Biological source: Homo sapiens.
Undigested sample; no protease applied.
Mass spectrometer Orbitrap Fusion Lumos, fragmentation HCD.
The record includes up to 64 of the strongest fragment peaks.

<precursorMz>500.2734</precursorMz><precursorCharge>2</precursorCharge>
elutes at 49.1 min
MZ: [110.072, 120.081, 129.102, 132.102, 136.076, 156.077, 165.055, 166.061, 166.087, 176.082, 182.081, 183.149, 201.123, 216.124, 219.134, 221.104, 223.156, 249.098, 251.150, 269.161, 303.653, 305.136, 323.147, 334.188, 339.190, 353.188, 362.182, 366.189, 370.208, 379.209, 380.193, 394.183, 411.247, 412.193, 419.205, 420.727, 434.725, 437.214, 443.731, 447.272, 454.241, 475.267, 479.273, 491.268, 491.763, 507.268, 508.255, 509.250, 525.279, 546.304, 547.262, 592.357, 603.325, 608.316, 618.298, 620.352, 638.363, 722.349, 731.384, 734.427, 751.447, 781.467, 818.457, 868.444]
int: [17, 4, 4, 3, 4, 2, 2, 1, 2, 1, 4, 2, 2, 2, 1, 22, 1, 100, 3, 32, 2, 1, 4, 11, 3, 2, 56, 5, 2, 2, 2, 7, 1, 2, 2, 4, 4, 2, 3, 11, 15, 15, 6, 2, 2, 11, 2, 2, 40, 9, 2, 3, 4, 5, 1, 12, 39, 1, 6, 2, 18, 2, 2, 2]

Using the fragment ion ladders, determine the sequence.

A precursor at m/z 500.2734 with charge 2+ means a neutral mass of 998.532 Da.

The y-ion series, read from the C-terminus, with a start of 19.018 (water plus a proton):
y1 132.102: +113.084 = L/I
y2 269.161: +137.059 = H
y4 454.241: +185.080 = a gap consistent with A + N, or G + Q
y5 525.279: +71.038 = A
y6 638.363: +113.084 = L/I
y7 751.447: +113.084 = L/I
The whole peptide (MH+) lies 248.09 above the last y ion, matching a gap consistent with M(+15.99) + T

b series (read from the N-terminus; start 1.007, a proton):
b2 249.098: +248.091 = a gap consistent with M(+15.99) + T
b3 362.182: +113.084 = L/I
b4 475.267: +113.085 = L/I
b5 546.304: +71.037 = A
b6 603.325: +57.021 = G
b7 731.384: +128.059 = Q
b8 868.444: +137.060 = H
From the last b ion up to MH+ less water: 113.08 = L/I

Result: [gap 248.091]LLAGQHL, incomplete where a mass is shown. Each L may be isoleucine.

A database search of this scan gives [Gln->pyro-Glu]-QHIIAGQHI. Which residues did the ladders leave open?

- [Gln->pyro-Glu]-QH: calculated 248.091, observed 248.091
Total: 998.530 Da calculated, 998.532 Da from the precursor.

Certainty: near certain, 99%
Fragment ions: 110.072 = H immonium, 132.102 = y1, 221.104 = a2, 249.098 = b2, 251.150 = y2-H2O, 269.161 = y2, 323.147 = GQH internal, 334.188 = a3, 362.182 = b3, 370.208 = IAGQ internal, 379.209 = y3-H2O, 380.193 = y3-NH3, 394.183 = AGQH internal, 434.725 = b8(2+), 437.214 = y4-NH3, 447.272 = a4, 454.241 = y4, 475.267 = b4, 491.268 = parent-H2O(2+), 491.763 = parent-NH3(2+), 508.255 = y5-NH3, 525.279 = y5, 546.304 = b5, 603.325 = b6, 638.363 = y6, 731.384 = b7, 734.427 = y7-NH3, 751.447 = y7, 868.444 = b8